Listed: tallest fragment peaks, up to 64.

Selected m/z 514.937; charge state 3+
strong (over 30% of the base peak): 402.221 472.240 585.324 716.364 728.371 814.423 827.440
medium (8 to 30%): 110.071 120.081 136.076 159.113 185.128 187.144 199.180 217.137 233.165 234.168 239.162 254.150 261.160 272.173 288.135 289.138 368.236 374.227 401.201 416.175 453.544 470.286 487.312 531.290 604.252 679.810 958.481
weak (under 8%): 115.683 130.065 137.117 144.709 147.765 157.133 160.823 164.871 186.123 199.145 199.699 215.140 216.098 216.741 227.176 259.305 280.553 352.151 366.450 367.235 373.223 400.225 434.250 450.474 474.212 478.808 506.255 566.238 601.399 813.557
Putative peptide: TDK(+8.01)VFEVMLATDR(+10.01) (0.99)
Modifications: a heavy SILAC label on K3 and a heavy SILAC label on R13 | Elemental formula: C54[13C]12H109N11[15N]6O22S | Calculated monoisotopic mass: 1541.7878 Da | Matched intensity: 43% | Protein match: Protein-L-isoaspartate(D-aspartate) O-methyltransferase (PCMT1, P22061) | Protein positions: 25-37 | Taxon: Homo sapiens
Ions assigned:
* 185.128 = y1
* 401.201 = y3
* 472.240 = y4
* 585.324 = y5
* 716.364 = y6
* 728.371 = b6
* 827.440 = b7
* 958.481 = b8
* 434.250 = b4-18
* 120.081 = imm F

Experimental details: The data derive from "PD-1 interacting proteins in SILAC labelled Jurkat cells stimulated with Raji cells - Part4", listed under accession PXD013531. Derived from Homo sapiens. Recorded for this sample: strain: Jurkat T cells with heavy-labelled Raji B cells; material: PD-1-OST affinity-purified complexes from cell lysate; extract: Strep-Tactin affinity purification. The proteins underwent trypsin digestion. Instrument: Orbitrap Fusion Lumos. Charge deconvolution was applied to those fragments whose charge was readable.